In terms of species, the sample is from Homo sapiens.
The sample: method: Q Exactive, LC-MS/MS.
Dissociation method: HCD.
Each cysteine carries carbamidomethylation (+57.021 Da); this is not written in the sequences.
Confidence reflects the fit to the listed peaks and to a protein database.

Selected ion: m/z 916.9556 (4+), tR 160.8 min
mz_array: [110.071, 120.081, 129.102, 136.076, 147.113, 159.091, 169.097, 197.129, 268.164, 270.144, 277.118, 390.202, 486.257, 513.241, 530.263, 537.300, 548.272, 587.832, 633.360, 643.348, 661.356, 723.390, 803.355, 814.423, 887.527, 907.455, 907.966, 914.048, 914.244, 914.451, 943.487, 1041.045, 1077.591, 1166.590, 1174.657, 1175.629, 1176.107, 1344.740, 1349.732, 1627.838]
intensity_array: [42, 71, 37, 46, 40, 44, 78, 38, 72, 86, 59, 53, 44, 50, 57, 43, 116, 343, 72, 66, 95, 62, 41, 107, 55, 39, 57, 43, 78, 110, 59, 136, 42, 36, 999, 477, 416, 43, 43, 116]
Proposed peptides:
* EATSDWLNANNVPATPVAWPSQEGQNPSLSSIRK: about even, 60%
Fragment matches: 147.113: y1+; 887.527: y8+; 1627.838: y15+; 814.423: y15++; 907.455: y16++; 1041.045: y19++; 1175.629: y22++; 803.355: b7+; 129.102: y1-H2O+; 1166.590: y22-H2O++; 268.164: internal-VPA; 270.144: internal-PAT; 537.300: internal-PATPVA; 159.091: immonium W